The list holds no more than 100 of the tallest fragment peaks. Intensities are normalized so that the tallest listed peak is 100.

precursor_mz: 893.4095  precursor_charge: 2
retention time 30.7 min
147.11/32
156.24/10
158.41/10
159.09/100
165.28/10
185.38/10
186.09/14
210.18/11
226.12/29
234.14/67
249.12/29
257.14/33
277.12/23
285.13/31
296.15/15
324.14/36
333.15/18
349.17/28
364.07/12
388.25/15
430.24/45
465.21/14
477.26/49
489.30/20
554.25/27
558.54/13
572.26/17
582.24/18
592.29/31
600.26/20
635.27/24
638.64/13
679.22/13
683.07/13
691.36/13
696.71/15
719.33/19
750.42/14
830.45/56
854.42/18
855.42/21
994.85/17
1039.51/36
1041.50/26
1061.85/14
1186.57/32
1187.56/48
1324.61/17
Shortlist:
1) EFWHFGQYVDKDSK - 0.99
Modifications: none
Elemental formula: C84H112N20O24
Calculated mass: 1784.8158 Da
Matched intensity: 57%
Cleavages seen: 10 of 13
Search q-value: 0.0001
Order not shown by the fragments: E1-F2, W3-H4, G6-Q7
Identified fragments: immonium W 159.09 | y2 234.14 | y4 477.26 | WH internal 324.14 | y9 1039.51 | HF-CO internal 257.14 | y1 147.11 | y10 1186.57 | HF internal 285.13 | y5 592.29 | a2 249.12 | y3 349.17 | b2 277.12 | b4 600.26 | b11^2+ 719.33 | y7 854.42 | b4-H2O 582.24 | FGQ internal 333.15 | a4 572.26 | WH-CO internal 296.15 | GQ internal 186.09 | y6 691.36

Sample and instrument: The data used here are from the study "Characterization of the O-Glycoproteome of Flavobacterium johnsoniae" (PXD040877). The sample was obtained from Flavobacterium johnsoniae UW101. The enzyme used for digestion was trypsin. The spectra were recorded on Orbitrap Fusion Lumos.